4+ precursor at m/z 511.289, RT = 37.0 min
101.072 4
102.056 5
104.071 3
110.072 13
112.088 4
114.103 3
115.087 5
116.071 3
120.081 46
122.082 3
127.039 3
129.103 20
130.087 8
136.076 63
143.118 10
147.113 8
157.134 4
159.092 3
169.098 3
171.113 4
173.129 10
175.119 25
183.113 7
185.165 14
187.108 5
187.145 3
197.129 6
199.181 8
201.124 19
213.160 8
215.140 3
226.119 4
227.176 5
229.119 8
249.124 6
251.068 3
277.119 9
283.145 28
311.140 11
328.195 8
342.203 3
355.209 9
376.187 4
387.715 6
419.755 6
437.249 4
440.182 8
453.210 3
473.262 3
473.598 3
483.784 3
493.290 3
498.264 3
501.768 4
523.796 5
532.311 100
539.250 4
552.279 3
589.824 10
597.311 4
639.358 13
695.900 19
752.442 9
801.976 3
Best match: YFEVILVDPQHK(cm)AIRR
How sure: 70%
Fragment annotation:
101.072 4 imm(Q)
102.056 5 imm(E)
104.071 3 n/a
110.072 13 imm(H)
112.088 4 imm(R-NH3)
114.103 3 n/a
115.087 5 n/a
116.071 3 n/a
120.081 46 imm(F)
122.082 3 n/a
127.039 3 n/a
129.103 20 n/a
130.087 8 n/a
136.076 63 imm(Y)
143.118 10 n/a
147.113 8 n/a
157.134 4 n/a
159.092 3 n/a
169.098 3 n/a
171.113 4 n/a
173.129 10 n/a
175.119 25 y1
183.113 7 n/a
185.165 14 int VI-CO
187.108 5 n/a
187.145 3 n/a
197.129 6 n/a
199.181 8 int IL-CO
201.124 19 int EV-CO
213.160 8 int VI
215.140 3 n/a
226.119 4 int PQ
227.176 5 int IL
229.119 8 int EV
249.124 6 int FE-CO
251.068 3 n/a
277.119 9 int FE
283.145 28 a2
311.140 11 b2
328.195 8 n/a
342.203 3 int EVI
355.209 9 y8³⁺
376.187 4 int FEV
387.715 6 n/a
419.755 6 y6²⁺
437.249 4 n/a
440.182 8 b3
453.210 3 n/a
473.262 3 n/a
473.598 3 n/a
483.784 3 y7²⁺
493.290 3 n/a
498.264 3 n/a
501.768 4 n/a
523.796 5 y8-NH3²⁺
532.311 100 y8²⁺
539.250 4 b4
552.279 3 n/a
589.824 10 y9²⁺
597.311 4 n/a
639.358 13 y10²⁺
695.900 19 y11²⁺
752.442 9 y12²⁺
801.976 3 y13²⁺

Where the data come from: Sample conditions: material: painting ground layer (canvas). The enzyme used for digestion was trypsin. These are HCD spectra acquired on Q Exactive HF.